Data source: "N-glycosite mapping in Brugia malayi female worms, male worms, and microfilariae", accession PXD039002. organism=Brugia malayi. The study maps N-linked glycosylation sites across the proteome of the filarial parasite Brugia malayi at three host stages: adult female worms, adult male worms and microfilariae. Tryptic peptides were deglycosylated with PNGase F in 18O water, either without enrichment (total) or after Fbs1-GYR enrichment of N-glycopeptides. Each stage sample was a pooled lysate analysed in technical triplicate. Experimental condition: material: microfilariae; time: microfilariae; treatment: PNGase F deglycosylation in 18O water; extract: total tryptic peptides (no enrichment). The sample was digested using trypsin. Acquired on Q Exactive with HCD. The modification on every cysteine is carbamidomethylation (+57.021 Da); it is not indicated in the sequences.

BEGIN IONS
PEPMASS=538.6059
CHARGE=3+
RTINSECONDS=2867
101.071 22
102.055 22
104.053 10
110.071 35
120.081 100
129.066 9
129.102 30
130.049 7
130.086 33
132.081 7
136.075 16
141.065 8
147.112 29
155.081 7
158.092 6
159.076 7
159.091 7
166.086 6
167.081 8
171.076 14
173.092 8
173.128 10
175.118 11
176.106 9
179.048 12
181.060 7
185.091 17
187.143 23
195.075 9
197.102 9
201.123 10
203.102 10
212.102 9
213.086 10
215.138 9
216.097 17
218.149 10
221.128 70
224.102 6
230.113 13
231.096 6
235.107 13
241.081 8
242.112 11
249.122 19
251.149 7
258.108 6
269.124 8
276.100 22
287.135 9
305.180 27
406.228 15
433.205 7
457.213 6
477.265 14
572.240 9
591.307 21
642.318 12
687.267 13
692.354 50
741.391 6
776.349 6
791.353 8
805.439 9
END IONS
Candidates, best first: {"TFTTQETITNATSAK": "99%"}
Mods: none
Chemical formula: C68H112N18O27
Calculated monoisotopic mass: 1612.7944 Da
Precursor mass error: +0.9 ppm
Share of listed intensity explained: 68%
Bonds covered: 9 of 14
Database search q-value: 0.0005
Protein: Glucose-6-phosphate isomerase (bma-gpi-1, A0A0I9NC48)
Protein positions: 582-596
Species: Brugia malayi
Neutral mass: 1612.796 Da
Stretches of unproven order: T1-F2, T3-T7
What each peak is: 120.081 is Imm-F | 221.128 is a2 | 692.354 is y7 | 130.086 is y1-NH3 | 129.102 is y1-H2O | 147.112 is y1 | 305.180 is y3 | 187.143 is internal-TI-CO | 102.055 is Imm-E | 101.071 is Imm-Q | 591.307 is y6 | 249.122 is b2 | 216.097 is internal-TN | 185.091 is internal-TT-H2O | 406.228 is y4 | 477.265 is y5 | 230.113 is internal-TQ | 201.123 is y2-NH3 | 213.086 is internal-ET-H2O | 203.102 is internal-TT | 218.149 is y2 | 805.439 is y8 | 212.102 is internal-TQ-H2O | 215.138 is internal-TI | 287.135 is internal-TNA | 141.065 is internal-SA-H2O | 173.092 is internal-AT | 269.124 is internal-TNA-H2O | 791.353 is b7-H2O | 433.205 is b4-H2O | 155.081 is internal-AT-H2O | 159.076 is internal-SA | 258.108 is internal-QE | 231.096 is internal-ET